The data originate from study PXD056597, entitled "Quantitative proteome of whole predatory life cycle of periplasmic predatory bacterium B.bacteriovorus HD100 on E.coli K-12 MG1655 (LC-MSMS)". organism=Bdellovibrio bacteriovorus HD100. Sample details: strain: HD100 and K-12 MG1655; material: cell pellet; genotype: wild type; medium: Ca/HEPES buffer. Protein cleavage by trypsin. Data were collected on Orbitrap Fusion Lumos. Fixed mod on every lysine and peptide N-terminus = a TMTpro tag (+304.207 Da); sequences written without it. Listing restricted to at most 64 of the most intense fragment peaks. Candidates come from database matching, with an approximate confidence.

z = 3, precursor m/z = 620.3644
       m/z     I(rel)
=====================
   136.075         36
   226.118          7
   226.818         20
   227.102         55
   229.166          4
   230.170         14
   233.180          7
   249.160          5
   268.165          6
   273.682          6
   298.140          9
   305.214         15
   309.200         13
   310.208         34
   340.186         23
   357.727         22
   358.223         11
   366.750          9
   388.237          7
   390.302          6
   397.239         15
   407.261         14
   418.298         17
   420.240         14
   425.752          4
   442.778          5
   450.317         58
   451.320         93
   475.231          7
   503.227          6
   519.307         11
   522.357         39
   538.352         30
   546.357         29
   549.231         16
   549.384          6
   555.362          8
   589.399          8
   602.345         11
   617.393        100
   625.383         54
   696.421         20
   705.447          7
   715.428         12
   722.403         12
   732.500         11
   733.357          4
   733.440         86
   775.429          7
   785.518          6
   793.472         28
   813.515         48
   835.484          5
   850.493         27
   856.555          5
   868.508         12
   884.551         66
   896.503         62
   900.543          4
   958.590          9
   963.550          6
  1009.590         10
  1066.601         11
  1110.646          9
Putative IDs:
#1 DVTLYIGPASSK	very high
Modifications: only the fixed ones; Chemical formula: C72[13C]14H141N15[15N]4O25; Theoretical neutral mass: 1858.0697 Da; Bonds covered: 10 of 11; Precursor neutral mass: 1858.071 Da; Residues the ladder does not order: T3-L4
Labelled peaks:
- y1, 451.320
- y2, 538.352
- y3, 625.383
- y4, 696.421
- y5, 793.472
- y5 2+, 397.239
- y6, 850.493
- y6 2+, 425.752
- b1, 420.240
- b2, 519.307
- b4, 733.440
- b5, 896.503
- b6, 1009.590
- b7, 1066.601
- y5-H2O 2+, 388.237
- b3-H2O, 602.345
- b4-H2O, 715.428
- a4, 705.447
- a5, 868.508
- internal GPA, 226.118
- internal IGP, 268.165
- imm. Y, 136.075
- intact tag, 305.214